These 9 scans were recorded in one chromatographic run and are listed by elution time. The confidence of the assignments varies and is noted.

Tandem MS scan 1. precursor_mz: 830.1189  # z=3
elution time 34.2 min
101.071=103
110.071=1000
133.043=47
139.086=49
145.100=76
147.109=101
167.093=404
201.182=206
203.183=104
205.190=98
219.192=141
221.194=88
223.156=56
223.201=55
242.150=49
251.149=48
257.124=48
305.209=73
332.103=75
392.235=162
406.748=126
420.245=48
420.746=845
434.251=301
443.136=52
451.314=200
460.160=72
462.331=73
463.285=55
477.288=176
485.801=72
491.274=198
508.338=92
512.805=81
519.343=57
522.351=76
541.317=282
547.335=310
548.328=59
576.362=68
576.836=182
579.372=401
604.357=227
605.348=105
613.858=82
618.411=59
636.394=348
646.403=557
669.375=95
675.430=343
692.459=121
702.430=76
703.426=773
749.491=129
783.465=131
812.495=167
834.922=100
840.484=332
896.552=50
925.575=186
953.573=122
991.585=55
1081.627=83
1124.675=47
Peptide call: (itraq8)-E(cam)IVHIQAGQC(cam)GNQIGAK(itraq8)
Confidence: 0.30
Could also be: (itraq8)-E(cam)IVHLQAGQC(cam)GNQIGAK(itraq8) (0.30); (itraq8)-EIVH(cam)IQAGQC(cam)GNQIGAK(itraq8) (0.15); none of these (0.25)
Fragment assignments, taking the likeliest candidate: Imm-Q = 101.071, Imm-H = 110.071, Imm-C(cam) = 133.043, internal HI-CO = 223.156, internal IQ = 242.150, internal HI = 251.149, internal QAG = 257.124, cleaved tag = 305.209, internal C(cam)GN = 332.103, b4(2+) = 420.746, y1 = 451.314, internal QC(cam)GN = 460.160, b5(2+) = 477.288, b1 = 491.274, y2 = 522.351, b6(2+) = 541.317, a2 = 576.362, b7(2+) = 576.836, y3 = 579.372, b2 = 604.357, b8(2+) = 605.348, b9(2+) = 669.375, a3 = 675.430, y4 = 692.459, b3 = 703.426, a4 = 812.495, b12(2+) = 834.922, b4 = 840.484, a5 = 925.575, b5 = 953.573, y7 = 991.585, b6 = 1081.627

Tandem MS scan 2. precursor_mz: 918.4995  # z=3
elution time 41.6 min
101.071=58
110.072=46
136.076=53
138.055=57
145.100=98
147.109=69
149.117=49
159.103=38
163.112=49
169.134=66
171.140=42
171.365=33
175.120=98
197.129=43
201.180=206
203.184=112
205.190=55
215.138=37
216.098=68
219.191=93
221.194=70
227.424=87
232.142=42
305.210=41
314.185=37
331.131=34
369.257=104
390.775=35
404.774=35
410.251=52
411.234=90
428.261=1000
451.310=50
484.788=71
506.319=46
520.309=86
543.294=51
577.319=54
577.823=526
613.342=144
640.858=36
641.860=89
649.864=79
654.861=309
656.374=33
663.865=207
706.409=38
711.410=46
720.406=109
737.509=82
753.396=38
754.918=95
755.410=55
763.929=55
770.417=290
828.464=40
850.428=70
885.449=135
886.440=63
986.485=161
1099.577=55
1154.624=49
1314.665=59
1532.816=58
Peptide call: (itraq8)-K(itraq8)AC(cam)ADATLSQITN(deam)NIDPVGR
Confidence: 0.98
Could also be: none
Backbone bonds with an ion: 18 of 19; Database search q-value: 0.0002; From protein: G protein subunit beta 1 (GNB1, A0A452E4A8); Organism: Capra hircus; Stretches of unproven order: P17-V18
Fragment assignments: Imm-Q = 101.071, internal PV-CO = 169.134, y1 = 175.120, internal PV = 197.129, internal TL = 215.138, internal SQ = 216.098, y2 = 232.142, cleaved tag = 305.210, y3-NH3 = 314.185, b1(2+) = 369.257, b2(2+) = 404.774, y4-H2O = 410.251, y4-NH3 = 411.234, y4 = 428.261, b3(2+) = 484.788, b4(2+) = 520.309, y5 = 543.294, b5(2+) = 577.823, b6(2+) = 613.342, b7-H2O(2+) = 654.861, y6 = 656.374, b7(2+) = 663.865, b8-H2O(2+) = 711.410, b8(2+) = 720.406, b1 = 737.509, y7-NH3 = 753.396, b9-H2O(2+) = 754.918, b9-NH3(2+) = 755.410, b9(2+) = 763.929, y7 = 770.417, y8 = 885.449, y9 = 986.485, y10 = 1099.577, b5 = 1154.624, y12 = 1314.665

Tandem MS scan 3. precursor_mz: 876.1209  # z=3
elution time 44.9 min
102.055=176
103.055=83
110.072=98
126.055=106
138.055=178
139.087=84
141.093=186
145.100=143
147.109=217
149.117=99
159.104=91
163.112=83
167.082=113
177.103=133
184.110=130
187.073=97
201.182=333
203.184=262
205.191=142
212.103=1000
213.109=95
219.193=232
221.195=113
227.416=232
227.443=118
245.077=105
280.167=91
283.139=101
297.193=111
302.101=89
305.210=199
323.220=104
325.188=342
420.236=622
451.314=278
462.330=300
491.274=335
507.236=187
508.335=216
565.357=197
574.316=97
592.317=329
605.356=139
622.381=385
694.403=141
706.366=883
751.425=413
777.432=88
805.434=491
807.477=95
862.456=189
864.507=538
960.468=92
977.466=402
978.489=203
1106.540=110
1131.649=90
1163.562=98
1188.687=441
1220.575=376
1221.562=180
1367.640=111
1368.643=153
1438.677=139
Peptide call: (itraq8)-DATNVGDEGGFAPNILE(cam)NK(itraq8)
Confidence: 0.35
Could also be: none of these (0.65)
Fragment assignments: Imm-E = 102.055, internal PN-CO = 184.110, internal EG = 187.073, internal PN = 212.103, internal PN M+1 = 213.109, internal DE = 245.077, internal APN = 283.139, cleaved tag = 305.210, internal PNI = 325.188, b1 = 420.236, y1 = 451.314, b2 = 491.274, y2 = 565.357, b3-H2O = 574.316, b3 = 592.317, b4 = 706.366, y3 = 751.425, b5 = 805.434, b6 = 862.456, y4 = 864.507, b7-NH3 = 960.468, b7 = 977.466, b8 = 1106.540, b9 = 1163.562, y7 = 1188.687, b10 = 1220.575, b11 = 1367.640, b11 M+1 = 1368.643, b12 = 1438.677

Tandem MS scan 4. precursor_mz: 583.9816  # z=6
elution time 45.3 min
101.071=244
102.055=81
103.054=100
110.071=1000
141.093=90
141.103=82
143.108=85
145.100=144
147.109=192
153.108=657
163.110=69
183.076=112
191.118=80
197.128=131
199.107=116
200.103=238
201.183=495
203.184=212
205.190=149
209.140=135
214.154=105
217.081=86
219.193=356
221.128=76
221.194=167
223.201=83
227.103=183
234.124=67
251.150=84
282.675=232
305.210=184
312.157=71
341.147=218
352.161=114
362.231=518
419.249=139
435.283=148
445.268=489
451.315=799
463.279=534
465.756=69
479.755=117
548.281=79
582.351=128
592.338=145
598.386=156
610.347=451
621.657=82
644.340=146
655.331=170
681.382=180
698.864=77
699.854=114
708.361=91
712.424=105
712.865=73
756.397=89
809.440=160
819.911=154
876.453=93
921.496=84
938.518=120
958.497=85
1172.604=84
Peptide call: (itraq8)-GTFAQLSELHC(cam)DK(itraq8)LHVDPENFK(itraq8) with an M+1 precursor
Confidence: 0.90
Could also be: none
Backbone bonds with an ion: 9 of 21; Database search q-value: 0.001; Stretches of unproven order: L6-D17, P18-E19
Fragment assignments: Imm-Q = 101.071, Imm-E = 102.055, Imm-H = 110.071, internal PE-CO = 199.107, internal AQ = 200.103, internal SE = 217.081, internal PE = 227.103, internal LH = 251.150, cleaved tag = 305.210, internal HVD = 352.161, b1 = 362.231, a2 = 435.283, b2-H2O = 445.268, y1 = 451.315, b2 = 463.279, a3 = 582.351, b3-H2O = 592.338, y2 = 598.386, b3 = 610.347, b4 = 681.382, internal C(cam)DK(itraq8) = 708.361, y3 = 712.424, b5 = 809.440, y5-NH3 = 921.496, y5 = 938.518

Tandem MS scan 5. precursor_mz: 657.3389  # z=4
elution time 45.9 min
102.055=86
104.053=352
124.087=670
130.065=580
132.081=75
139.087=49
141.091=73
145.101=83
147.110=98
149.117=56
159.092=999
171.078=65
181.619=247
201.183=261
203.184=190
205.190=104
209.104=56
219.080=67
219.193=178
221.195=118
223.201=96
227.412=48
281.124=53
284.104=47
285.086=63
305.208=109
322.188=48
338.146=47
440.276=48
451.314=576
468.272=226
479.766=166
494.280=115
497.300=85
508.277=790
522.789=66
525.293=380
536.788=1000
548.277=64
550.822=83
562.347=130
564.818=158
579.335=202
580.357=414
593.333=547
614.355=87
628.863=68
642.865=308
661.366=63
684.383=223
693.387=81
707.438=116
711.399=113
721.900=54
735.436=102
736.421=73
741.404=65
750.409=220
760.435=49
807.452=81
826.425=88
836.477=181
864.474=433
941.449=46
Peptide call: (itraq8)-YPIE(cam)HGIITNWDDMEK(itraq8)
Confidence: 0.45
Could also be: (itraq8)-YPIEH(cam)GIITNWDDMEK(itraq8) (0.05); none of these (0.50)
Fragment assignments, taking the likeliest candidate: Imm-E = 102.055, Imm-M = 104.053, Imm-W = 159.092, a1 = 440.276, y1 = 451.314, b1 = 468.272, y2-H2O = 562.347, y2 = 580.357, b8(2+) = 642.865, b9-H2O(2+) = 684.383, b9(2+) = 693.387, y3 = 711.399, b10-H2O(2+) = 741.404, b10(2+) = 750.409, y4 = 826.425, a4 = 836.477, b4 = 864.474, y5 = 941.449

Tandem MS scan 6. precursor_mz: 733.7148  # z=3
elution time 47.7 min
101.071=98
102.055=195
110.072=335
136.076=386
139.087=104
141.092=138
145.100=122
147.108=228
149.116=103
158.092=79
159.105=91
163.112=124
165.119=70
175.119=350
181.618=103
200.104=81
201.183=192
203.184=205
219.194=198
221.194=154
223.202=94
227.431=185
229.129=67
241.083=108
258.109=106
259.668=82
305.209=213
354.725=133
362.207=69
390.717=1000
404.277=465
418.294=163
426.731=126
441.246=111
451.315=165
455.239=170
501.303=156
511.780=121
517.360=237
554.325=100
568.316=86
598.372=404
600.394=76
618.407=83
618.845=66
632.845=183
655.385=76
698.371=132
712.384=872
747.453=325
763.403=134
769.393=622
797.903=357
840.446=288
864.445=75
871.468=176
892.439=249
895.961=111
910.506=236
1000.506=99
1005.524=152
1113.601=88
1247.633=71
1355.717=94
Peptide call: (itraq8)-RFD(cam)EILEASDGIM(ox)VAR
Confidence: 0.65
Could also be: none of these (0.35)
Fragment assignments: Imm-E = 102.055, y1-NH3 = 158.092, y1 = 175.119, y2-NH3 = 229.129, cleaved tag = 305.209, b3(2+) = 390.717, b4(2+) = 455.239, b5(2+) = 511.780, b6(2+) = 568.316, b7(2+) = 632.845, parent-CH4SO(3+) = 712.384, b3-NH3 = 763.403, b10(2+) = 769.393, b11(2+) = 797.903, b4-NH3 = 892.439, y10-CH4SO = 1000.506, b5-NH3 = 1005.524, y13-CH4SO = 1355.717

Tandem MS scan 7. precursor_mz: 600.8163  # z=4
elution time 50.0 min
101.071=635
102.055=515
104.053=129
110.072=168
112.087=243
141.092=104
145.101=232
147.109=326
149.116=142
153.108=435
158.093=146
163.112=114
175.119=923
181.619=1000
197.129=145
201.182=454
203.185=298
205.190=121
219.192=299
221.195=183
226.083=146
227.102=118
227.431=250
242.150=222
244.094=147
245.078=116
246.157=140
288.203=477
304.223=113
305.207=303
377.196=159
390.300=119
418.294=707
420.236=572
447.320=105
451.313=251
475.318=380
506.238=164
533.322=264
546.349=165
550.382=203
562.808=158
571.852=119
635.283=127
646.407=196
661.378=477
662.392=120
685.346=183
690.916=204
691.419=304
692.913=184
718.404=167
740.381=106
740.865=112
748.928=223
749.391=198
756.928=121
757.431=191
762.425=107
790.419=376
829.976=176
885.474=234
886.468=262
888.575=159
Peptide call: (itraq8)-LQDEIQNM(cam)K(itraq8)EEMAR
Confidence: 0.50
Could also be: (itraq8)-LQDEIQNMK(itraq8)E(cam)EMAR (0.20); none of these (0.30)
Fragment assignments, taking the likeliest candidate: Imm-Q = 101.071, Imm-E = 102.055, Imm-M = 104.053, Imm-R-NH3 = 112.087, y1-NH3 = 158.093, y1 = 175.119, y2 = 246.157, y3 = 377.196, a1 = 390.300, b1 = 418.294, y4 = 506.238, b2 = 546.349, y5 = 635.283, b3 = 661.378, y8(2+) = 685.346, y9-H2O(2+) = 740.381, y9-NH3(2+) = 740.865, y9(2+) = 749.391, a4 = 762.425, b4 = 790.419, b5-NH3 = 886.468

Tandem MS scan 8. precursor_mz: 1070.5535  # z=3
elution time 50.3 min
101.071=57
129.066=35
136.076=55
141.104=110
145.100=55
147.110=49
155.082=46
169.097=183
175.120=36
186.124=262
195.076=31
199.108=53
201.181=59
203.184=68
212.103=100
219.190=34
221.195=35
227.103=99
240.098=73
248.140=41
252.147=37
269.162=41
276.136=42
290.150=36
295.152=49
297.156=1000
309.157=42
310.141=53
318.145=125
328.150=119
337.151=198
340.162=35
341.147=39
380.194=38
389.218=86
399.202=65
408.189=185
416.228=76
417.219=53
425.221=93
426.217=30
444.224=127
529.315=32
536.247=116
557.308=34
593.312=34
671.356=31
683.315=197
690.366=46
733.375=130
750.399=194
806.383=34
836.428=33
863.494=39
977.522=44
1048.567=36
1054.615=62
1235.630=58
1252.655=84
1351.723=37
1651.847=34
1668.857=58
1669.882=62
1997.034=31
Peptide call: unassigned

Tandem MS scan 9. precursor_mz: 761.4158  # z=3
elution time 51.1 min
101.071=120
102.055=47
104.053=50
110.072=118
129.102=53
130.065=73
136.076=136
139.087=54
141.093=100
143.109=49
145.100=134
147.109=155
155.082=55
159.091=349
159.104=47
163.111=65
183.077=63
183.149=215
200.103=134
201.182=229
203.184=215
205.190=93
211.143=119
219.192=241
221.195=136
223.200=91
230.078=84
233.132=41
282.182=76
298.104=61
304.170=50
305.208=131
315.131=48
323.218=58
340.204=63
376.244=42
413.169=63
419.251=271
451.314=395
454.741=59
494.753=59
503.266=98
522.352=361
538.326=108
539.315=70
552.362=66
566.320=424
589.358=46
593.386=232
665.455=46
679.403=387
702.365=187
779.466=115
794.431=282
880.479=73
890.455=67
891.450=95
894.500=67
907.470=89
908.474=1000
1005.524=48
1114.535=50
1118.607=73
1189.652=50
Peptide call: (itraq8)-NFIN(deam)NPLAQADWAAK(itraq8)
Confidence: 0.95
Could also be: none
Backbone bonds with an ion: 13 of 14; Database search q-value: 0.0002; Stretches of unproven order: Q9-A10
Fragment assignments: Imm-Q = 101.071, Imm-W = 159.091, internal PL-CO = 183.149, internal AQ = 200.103, internal PL = 211.143, internal N(deam)N = 230.078, b1 = 419.251, y1 = 451.314, y2 = 522.352, a2 = 538.326, b2 = 566.320, y3 = 593.386, b3 = 679.403, y4 = 779.466, b4 = 794.431, a5 = 880.479, b5-H2O = 890.455, b5-NH3 = 891.450, y5 = 894.500, b5 = 908.474, b6 = 1005.524, b7 = 1118.607, b8 = 1189.652

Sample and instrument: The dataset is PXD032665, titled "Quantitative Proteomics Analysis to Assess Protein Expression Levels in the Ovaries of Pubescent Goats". Sample: Capra hircus. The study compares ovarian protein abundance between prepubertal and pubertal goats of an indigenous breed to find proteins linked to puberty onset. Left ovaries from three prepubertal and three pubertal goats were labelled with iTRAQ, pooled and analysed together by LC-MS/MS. Conditions of this sample: strain: Anhui white goat; material: ovary; itraq mix: prepubertal and pubertal ovaries. The peptides result from digestion with trypsin. Instrument = Q Exactive HF.